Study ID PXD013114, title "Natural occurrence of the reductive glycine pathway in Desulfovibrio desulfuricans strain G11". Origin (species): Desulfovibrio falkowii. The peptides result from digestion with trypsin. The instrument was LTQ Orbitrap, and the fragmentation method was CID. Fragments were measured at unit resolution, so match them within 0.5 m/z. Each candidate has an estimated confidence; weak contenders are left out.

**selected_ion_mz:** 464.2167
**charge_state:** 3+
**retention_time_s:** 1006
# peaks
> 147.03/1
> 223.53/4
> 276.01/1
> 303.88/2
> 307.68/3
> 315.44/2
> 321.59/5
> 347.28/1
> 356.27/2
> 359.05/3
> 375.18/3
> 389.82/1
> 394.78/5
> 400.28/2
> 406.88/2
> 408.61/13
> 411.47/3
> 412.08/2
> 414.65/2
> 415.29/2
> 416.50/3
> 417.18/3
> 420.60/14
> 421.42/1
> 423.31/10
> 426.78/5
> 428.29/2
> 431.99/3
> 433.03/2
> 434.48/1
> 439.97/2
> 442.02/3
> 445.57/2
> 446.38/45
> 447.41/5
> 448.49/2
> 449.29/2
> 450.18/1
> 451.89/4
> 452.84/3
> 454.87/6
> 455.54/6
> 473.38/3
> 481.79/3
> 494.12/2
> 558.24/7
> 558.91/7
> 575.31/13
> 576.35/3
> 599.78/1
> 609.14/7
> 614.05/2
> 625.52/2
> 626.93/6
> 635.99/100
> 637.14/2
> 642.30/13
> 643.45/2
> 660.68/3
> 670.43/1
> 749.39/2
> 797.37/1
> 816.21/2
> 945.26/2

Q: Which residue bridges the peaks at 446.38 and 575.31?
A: The spacing comes out at 128.93. That corresponds to glutamate (E), residue mass 129.04.

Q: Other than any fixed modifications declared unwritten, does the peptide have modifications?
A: Yes. Modification(s): propionamide on C1, propionamide on C6 and propionamide on C9.

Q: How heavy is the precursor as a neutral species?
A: Mass (neutral) 1389.628 Da, computed as (m/z − 1.00728) × 3.

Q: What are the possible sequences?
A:
- C(pam)TRPIC(pam)EPC(pam)R, 0.99

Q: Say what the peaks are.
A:
| m/z | ion |
|---|---|
| 375.18 | y(5)²⁺ |
| 408.61 | b(6)²⁺ |
| 446.38 | y(3) |
| 447.41 | y(3) M+1 |
| 473.38 | b(7)²⁺ |
| 575.31 | y(4) |
| 576.35 | y(4) M+1 |
| 642.30 | b(5) |
| 643.45 | b(5) M+1 |

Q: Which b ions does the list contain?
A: b5, b6 and b7.